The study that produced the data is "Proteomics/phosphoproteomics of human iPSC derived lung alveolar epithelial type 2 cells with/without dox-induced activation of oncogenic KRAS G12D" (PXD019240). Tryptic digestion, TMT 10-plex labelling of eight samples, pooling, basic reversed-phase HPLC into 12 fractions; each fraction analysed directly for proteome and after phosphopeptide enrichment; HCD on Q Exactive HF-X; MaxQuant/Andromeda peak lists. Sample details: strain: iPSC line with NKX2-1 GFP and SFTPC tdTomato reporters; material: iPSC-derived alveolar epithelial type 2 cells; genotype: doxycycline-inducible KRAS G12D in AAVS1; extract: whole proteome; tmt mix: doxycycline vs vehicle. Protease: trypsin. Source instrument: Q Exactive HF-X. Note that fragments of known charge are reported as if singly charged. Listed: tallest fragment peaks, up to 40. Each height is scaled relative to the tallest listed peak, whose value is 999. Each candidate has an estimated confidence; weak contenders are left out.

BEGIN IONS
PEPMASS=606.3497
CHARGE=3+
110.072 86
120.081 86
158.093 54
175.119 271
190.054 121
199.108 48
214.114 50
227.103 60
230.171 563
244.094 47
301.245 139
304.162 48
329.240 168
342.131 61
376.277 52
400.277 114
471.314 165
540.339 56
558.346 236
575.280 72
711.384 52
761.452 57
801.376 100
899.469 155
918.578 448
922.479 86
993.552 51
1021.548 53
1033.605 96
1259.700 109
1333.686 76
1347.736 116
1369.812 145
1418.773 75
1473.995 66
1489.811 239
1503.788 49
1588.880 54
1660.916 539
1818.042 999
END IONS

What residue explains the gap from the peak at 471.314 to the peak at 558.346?
Peak-to-peak difference 87.032; matches serine (S), residue mass 87.032.

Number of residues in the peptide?
Residue count: 12.

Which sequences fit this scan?
[TMT6plex]-VAASPEDIK[TMT6plex]LC[Carbamidomethyl]R (near certain, 99%)

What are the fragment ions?
y1-NH3 (158.093), y1 (175.119), whole tag (230.171), a1 (301.245), b1 (329.240), internal-PED (342.131), b2 (400.277), b3 (471.314), b4-H2O (540.339), b4 (558.346), b7 (899.469), y5 (918.578), y6 (1033.605), y8 (1259.700), b9 (1369.812)

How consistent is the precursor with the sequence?
theoretical_mz=606.3500; error=-0.5 ppm.

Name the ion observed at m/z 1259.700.
The annotation at m/z 1259.700 is y8, which stands for the last 8 residues (PEDIKLCR), charge 1+.

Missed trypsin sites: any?
It contains 1, located after K9.